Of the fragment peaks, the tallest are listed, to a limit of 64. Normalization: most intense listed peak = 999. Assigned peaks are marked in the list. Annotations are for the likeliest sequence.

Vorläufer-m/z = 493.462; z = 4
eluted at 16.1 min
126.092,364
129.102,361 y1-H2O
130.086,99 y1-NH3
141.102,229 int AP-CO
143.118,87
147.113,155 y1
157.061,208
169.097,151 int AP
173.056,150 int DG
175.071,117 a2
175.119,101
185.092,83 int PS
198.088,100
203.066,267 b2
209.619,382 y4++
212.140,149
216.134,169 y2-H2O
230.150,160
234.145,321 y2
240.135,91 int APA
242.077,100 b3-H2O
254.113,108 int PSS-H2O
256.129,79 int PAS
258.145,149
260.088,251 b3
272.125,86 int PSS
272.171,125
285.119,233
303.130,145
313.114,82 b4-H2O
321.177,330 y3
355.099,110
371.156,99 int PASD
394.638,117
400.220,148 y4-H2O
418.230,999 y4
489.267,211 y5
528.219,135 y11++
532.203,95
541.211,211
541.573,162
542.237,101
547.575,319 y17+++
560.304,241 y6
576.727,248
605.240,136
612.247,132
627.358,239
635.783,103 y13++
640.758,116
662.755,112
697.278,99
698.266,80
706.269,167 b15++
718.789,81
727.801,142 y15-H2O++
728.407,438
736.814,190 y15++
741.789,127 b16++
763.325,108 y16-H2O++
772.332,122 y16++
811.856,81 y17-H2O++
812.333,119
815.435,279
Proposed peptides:
1) SDGAPASDSKPGSSEAAPSSK + a calcium ion in place of two protons (+37.947 Da) (site open) [good]
Protein match: Brain acid soluble protein 1 (BASP1, P80723)
Residues: 164-184
Species: Homo sapiens
Neutral mass: 1969.819 Da

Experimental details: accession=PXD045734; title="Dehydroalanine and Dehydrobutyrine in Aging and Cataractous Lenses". Material from Homo sapiens was analysed. Sample conditions: material: lens fiber cells; extract: urea-insoluble fraction. Digestion protease: trypsin. Acquired on Q Exactive with HCD.